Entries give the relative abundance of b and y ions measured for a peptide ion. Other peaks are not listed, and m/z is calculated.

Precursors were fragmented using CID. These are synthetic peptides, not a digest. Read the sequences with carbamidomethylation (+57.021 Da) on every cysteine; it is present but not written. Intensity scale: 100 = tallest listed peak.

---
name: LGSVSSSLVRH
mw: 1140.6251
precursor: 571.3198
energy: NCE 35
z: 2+
mzs: [171.113, 258.145, 312.178, 349.701, 357.213, 393.217, 411.246, 442.751, 444.245, 486.267, 493.785, 514.778, 524.330, 531.277, 611.362, 618.309, 698.394, 731.393, 785.426, 830.462, 884.495, 971.527, 986.563, 1028.548]
intensities: [2, 7, 25, 2, 5, 7, 21, 10, 4, 37, 4, 29, 14, 2, 27, 1, 44, 2, 100, 4, 6, 3, 55, 2]
assignment: ["b2+", "b3+", "y2+", "y6++", "b4+", "y7++", "y3+", "y8++", "b5+", "y9++", "b10++", "y10++", "y4+", "b6+", "y5+", "b7+", "y6+", "b8+", "y7+", "b9+", "y8+", "y9+", "b10+", "y10+"]

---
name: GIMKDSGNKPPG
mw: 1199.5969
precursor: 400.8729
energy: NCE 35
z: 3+
mzs: [171.113, 256.645, 270.145, 345.168, 450.233, 512.283, 514.763, 515.753, 563.290]
intensities: [6, 1, 1, 1, 4, 2, 4, 100, 2]
assignment: ["b2+", "y5++", "y3+", "b7++", "y9++", "y5+", "b10++", "y10++", "b11++"]

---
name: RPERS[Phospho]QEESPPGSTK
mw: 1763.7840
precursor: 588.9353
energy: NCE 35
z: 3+
mzs: [196.611, 248.160, 254.161, 270.156, 293.663, 335.193, 337.179, 353.655, 383.204, 392.214, 401.701, 417.685, 466.222, 482.206, 489.267, 530.251, 539.305, 546.727, 586.320, 673.352, 687.296, 691.801, 706.303, 715.807, 756.322, 759.323, 802.394, 804.849, 809.846, 834.362, 931.437, 1059.495, 1092.447, 1179.479, 1226.494]
intensities: [2, 10, 100, 6, 4, 5, 3, 8, 9, 4, 2, 4, 2, 32, 34, 18, 44, 50, 1, 52, 9, 20, 4, 12, 27, 8, 27, 27, 10, 2, 10, 7, 2, 1, 2]
assignment: ["y4++", "y2+", "b2+", "b4++", "y6++", "y3+", "y7++", "b5++", "b3+", "y4+", "y8++", "b6++", "y9++", "b7++", "y5+", "y10++", "b4+", "b8++", "y6+", "y7+", "b11++", "y12++", "b5+", "b12++", "y13++", "b13++", "y8+", "y14++", "b14++", "b6+", "y9+", "y10+", "b8+", "b9+", "y11+"]

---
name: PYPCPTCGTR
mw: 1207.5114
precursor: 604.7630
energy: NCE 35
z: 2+
mzs: [261.123, 474.705, 518.207, 556.237, 691.319, 851.350, 948.403]
intensities: [7, 100, 2, 5, 13, 1, 35]
assignment: ["b2+", "y8++", "b4+", "y9++", "y6+", "y7+", "y8+"]